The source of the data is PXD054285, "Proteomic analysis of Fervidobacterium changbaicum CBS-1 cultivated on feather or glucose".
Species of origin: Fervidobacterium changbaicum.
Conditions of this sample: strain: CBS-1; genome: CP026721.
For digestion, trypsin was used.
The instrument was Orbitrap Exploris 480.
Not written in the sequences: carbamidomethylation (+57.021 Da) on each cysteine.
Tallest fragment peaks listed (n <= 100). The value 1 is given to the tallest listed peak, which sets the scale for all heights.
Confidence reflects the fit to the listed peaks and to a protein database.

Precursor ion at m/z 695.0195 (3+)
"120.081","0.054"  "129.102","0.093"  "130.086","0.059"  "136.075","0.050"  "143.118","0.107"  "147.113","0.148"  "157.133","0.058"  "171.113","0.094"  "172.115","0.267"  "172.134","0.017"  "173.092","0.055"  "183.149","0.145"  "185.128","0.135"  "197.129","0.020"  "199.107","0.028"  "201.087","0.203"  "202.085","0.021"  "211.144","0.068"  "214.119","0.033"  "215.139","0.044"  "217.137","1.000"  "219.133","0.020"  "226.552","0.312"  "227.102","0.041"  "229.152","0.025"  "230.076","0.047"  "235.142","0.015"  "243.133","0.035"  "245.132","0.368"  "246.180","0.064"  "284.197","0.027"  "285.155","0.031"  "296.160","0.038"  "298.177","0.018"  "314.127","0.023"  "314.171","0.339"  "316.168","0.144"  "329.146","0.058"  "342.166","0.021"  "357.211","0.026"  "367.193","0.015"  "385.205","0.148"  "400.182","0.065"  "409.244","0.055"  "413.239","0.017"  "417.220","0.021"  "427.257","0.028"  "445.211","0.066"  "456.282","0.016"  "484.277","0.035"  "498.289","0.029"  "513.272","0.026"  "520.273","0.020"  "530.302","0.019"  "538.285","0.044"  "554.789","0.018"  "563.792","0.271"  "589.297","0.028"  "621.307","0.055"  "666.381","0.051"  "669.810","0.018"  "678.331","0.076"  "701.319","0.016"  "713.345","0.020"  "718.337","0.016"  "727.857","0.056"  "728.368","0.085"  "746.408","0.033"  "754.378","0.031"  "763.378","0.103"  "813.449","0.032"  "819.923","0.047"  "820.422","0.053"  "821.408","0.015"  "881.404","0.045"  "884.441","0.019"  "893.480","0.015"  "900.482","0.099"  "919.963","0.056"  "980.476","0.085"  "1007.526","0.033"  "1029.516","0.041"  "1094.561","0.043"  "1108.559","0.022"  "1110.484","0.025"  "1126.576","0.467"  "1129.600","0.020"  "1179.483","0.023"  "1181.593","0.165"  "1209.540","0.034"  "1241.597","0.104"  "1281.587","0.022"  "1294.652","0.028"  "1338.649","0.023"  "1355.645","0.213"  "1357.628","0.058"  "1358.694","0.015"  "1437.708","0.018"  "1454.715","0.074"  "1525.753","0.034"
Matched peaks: 147.11 = y1 +K; 246.18 = y2 +V; 409.24 = y3 +Y; 538.29 = y4 +E; 666.38 = y5 +K; 813.45 = y6 +F; 900.48 = y7 +S; 1029.52 = y8 +E; 1126.58 = y9 +P; 563.79 = y9++; 1241.60 = y10 +D; 621.31 = y10++; 1355.65 = y11 +N; 678.33 = y11++; 1454.72 = y12 +V; 727.86 = y12++; 1525.75 = y13 +A; 763.38 = y13++; 819.92 = y14++ +L; 884.44 = y15++ +E; 919.96 = y16++ +A; 245.13 = b2 +ML; 316.17 = b3 +A; 445.21 = b4 +E; 129.10 = y1-H2O; 130.09 = y1-NH3; 229.15 = y2-NH3; 520.27 = y4-H2O; 1108.56 = y9-H2O; 554.79 = y9-H2O++; 669.81 = y11-NH3++; 754.38 = y13-H2O++; 217.14 = a2; 143.12 = AV-CO internal; 157.13 = LA-CO internal; 171.11 = AV internal; 173.09 = AE-CO internal; 185.13 = LA internal; 199.11 = PE-CO internal; 201.09 = AE internal; 214.12 = VN internal; 215.14 = EL-CO internal; 227.10 = PE internal; 230.08 = ND internal; 243.13 = EL internal; 284.20 = LAV internal; 285.16 = AVN internal; 296.16 = LAE-H2O internal; 314.17 = LAE internal; 329.15 = VND internal; 385.21 = AELA internal; 400.18 = AVND internal; 413.24 = ELAV internal; 427.26 = LAEL internal; 589.30 = PESFK internal; 718.34 = PESFKE internal; 120.08 = Imm-F; 136.08 = Imm-Y; 820.42 = y14++ 13C
Rank 1: MLAELAVNDPESFKEYVK
Chance of being right: 99%
Mods: none | Formula: C94H147N21O30S | Bonds covered: 16 of 17 | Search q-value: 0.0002 | Taxon: Fervidobacterium changbaicum | Observed mass: 2082.037 Da